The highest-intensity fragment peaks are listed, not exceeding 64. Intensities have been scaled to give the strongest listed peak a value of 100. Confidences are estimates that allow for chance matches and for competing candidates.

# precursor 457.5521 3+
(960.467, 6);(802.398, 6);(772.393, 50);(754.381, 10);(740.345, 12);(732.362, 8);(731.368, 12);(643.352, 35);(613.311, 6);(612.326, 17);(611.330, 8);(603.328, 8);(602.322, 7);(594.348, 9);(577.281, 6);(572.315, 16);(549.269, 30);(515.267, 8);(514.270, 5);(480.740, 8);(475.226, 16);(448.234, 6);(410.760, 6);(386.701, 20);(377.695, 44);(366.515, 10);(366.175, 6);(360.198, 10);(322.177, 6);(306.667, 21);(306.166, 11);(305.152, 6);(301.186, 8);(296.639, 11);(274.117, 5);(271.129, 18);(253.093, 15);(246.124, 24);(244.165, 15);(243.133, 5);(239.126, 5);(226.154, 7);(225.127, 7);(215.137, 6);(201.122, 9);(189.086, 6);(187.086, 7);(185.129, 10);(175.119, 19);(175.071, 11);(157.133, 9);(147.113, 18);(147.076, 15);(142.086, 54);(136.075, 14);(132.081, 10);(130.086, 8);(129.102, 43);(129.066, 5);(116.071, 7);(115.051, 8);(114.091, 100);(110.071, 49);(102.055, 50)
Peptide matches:
1. SWHDIEKDNAR (99%)
Elemental formula: C58H87N19O20
Theoretical neutral mass: 1369.6375 Da
Precursor error: -2.2 ppm
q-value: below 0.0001
From protein: Protein transport protein Sec23B (SEC23B, Q15437)
Location: 314-324
Precursor neutral mass: 1369.634 Da
Residues the ladder does not order: S1-W2, D4-I5, E6-K7, N9-A10
Interpreted peaks:
(960.467, 6) y8;(802.398, 6) n/a;(772.393, 50) n/a;(754.381, 10) n/a;(740.345, 12) n/a;(732.362, 8) y6;(731.368, 12) n/a;(643.352, 35) n/a;(613.311, 6) n/a;(612.326, 17) n/a;(611.330, 8) n/a;(603.328, 8) n/a;(602.322, 7) n/a;(594.348, 9) n/a;(577.281, 6) n/a;(572.315, 16) n/a;(549.269, 30) y9^2;(515.267, 8) n/a;(514.270, 5) n/a;(480.740, 8) y8^2;(475.226, 16) y4;(448.234, 6) n/a;(410.760, 6) n/a;(386.701, 20) n/a;(377.695, 44) n/a;(366.515, 10) y9^3;(366.175, 6) n/a;(360.198, 10) y3;(322.177, 6) n/a;(306.667, 21) n/a;(306.166, 11) n/a;(305.152, 6) n/a;(301.186, 8) n/a;(296.639, 11) n/a;(274.117, 5) b2;(271.129, 18) n/a;(253.093, 15) n/a;(246.124, 24) a2;(244.165, 15) n/a;(243.133, 5) n/a;(239.126, 5) n/a;(226.154, 7) n/a;(225.127, 7) n/a;(215.137, 6) n/a;(201.122, 9) n/a;(189.086, 6) n/a;(187.086, 7) n/a;(185.129, 10) n/a;(175.119, 19) y1;(175.071, 11) n/a;(157.133, 9) n/a;(147.113, 18) n/a;(147.076, 15) n/a;(142.086, 54) n/a;(136.075, 14) n/a;(132.081, 10) n/a;(130.086, 8) n/a;(129.102, 43) n/a;(129.066, 5) n/a;(116.071, 7) n/a;(115.051, 8) n/a;(114.091, 100) n/a;(110.071, 49) immonium H;(102.055, 50) immonium E

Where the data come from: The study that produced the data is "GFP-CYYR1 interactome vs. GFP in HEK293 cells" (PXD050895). Taxonomy: Homo sapiens. The sample: strain: HEK293; material: cell lysate; extract: GFP-Trap affinity pull-down. The proteins had been digested by trypsin. Mass spectrometer Q Exactive HF-X, fragmentation HCD.